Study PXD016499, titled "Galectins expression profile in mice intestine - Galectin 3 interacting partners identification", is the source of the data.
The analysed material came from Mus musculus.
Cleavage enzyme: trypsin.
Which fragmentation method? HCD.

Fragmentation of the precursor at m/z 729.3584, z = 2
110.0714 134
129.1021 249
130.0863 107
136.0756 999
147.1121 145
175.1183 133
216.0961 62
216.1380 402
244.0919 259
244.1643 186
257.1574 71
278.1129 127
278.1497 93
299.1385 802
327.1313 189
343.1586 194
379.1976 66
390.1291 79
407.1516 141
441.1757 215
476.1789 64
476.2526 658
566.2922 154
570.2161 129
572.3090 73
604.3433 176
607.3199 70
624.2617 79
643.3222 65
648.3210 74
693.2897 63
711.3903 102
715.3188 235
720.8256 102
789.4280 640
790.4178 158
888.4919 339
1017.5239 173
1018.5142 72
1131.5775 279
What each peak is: 129.1021: y1-H2O, 130.0863: y1-NH3, 136.0756: imm(Y), 147.1121: y1, 216.0961: NE-CO internal, 244.0919: NE internal, 257.1574: QK internal, 278.1129: YN internal, 278.1497: y2, 299.1385: a2, 327.1313: b2, 343.1586: NEV internal, 379.1976: y3, 407.1516: YNE internal, 441.1757: b3, 476.2526: y4, 566.2922: y10^2, 570.2161: b4, 604.3433: y5, 789.4280: y7, 888.4919: y8, 1017.5239: y9, 1131.5775: y10
Potential peptides: {"YYNEVGQKPTMK": "confident"}
Molecular formula: C65H100N16O20S; Theoretical neutral mass: 1456.7021 Da; Share of listed intensity explained: 75%; Backbone bonds with an ion: 9 of 11; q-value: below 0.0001; Protein: Ferrochelatase, mitochondrial (Fech, P22315); Location: 208-219; Species: Mus musculus; Measured neutral mass: 1456.702 Da